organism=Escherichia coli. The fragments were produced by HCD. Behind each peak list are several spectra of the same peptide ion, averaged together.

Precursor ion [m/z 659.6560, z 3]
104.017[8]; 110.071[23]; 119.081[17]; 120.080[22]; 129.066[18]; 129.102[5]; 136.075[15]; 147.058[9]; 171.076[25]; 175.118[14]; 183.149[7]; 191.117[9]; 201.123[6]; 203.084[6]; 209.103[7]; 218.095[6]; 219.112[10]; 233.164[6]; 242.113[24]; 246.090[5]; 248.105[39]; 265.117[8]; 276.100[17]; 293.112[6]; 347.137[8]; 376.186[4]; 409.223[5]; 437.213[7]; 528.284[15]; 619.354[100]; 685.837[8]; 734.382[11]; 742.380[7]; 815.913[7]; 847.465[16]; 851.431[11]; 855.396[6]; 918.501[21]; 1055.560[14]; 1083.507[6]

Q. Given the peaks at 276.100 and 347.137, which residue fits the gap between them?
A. That is a gap of 71.037, so it matches alanine (A) (residue mass 71.037).

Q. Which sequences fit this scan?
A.
1. TC(+71.04)AFIDAEHALDPIYAR 0.99

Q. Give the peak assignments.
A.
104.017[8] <?>; 110.071[23] <immonium H>; 119.081[17] <?>; 120.080[22] <immonium F>; 129.066[18] <?>; 129.102[5] <?>; 136.075[15] <immonium Y>; 147.058[9] <?>; 171.076[25] <?>; 175.118[14] <y1>; 183.149[7] <?>; 191.117[9] <int. AF-CO>; 201.123[6] <?>; 203.084[6] <?>; 209.103[7] <int. HA>; 218.095[6] <int. C(+71.04)A-CO>; 219.112[10] <int. AF>; 233.164[6] <?>; 242.113[24] <?>; 246.090[5] <int. C(+71.04)A>; 248.105[39] <a2>; 265.117[8] <?>; 276.100[17] <b2>; 293.112[6] <?>; 347.137[8] <b3>; 376.186[4] <int. FID>; 409.223[5] <y3>; 437.213[7] <int. HALD>; 528.284[15] <y9^2+>; 619.354[100] <y5>; 685.837[8] <y12^2+>; 734.382[11] <y6>; 742.380[7] <y13^2+>; 815.913[7] <y14^2+>; 847.465[16] <y7>; 851.431[11] <y15^2+>; 855.396[6] <?>; 918.501[21] <y8>; 1055.560[14] <y9>; 1083.507[6] <?>

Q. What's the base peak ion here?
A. The identity of the m/z 619.354 peak is y5: the last 5 residues (PIYAR), charge 1+.